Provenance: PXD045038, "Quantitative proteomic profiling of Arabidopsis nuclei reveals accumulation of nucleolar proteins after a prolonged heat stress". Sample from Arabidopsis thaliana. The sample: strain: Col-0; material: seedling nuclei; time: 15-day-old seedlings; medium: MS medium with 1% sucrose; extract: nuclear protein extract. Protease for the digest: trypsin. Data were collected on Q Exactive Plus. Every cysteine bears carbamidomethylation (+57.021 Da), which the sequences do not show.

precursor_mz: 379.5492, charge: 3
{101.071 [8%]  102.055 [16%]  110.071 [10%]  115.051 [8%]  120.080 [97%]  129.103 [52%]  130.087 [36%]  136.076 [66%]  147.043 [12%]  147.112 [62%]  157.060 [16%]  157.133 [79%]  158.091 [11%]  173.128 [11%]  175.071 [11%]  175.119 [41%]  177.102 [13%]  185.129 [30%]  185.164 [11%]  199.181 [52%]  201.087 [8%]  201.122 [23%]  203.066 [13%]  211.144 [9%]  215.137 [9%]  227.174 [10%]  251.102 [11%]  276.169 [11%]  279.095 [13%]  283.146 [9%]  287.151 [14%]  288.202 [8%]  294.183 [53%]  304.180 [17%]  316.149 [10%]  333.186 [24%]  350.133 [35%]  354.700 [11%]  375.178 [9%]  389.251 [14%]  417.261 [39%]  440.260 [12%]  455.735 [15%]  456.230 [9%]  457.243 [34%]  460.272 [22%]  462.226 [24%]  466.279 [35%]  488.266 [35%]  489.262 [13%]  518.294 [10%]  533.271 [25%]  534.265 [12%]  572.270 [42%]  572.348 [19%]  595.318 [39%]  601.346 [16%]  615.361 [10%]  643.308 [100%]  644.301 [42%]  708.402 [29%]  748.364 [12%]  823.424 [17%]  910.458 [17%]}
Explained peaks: y1 +K at 147.112 | y3 +YR at 466.279 | y4 +E at 595.318 | y5 +L at 708.402 | y5²⁺ at 354.700 | y6 +D at 823.424 | y7 +S at 910.458 | y7²⁺ at 455.735 | b2 +LL at 227.174 | y1-H2O at 129.103 | y1-NH3 at 130.087 | a2 at 199.181 | internal LSD at 316.149 | imm E at 102.055 | imm Y at 136.076
Proposed peptides:
1) LLSDLEYRK - firm, 99%
Modifications: none | Bond coverage: 6 of 8 | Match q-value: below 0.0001 | Protein's organism: Arabidopsis thaliana | Order not fixed by the main ion series: Y7-R8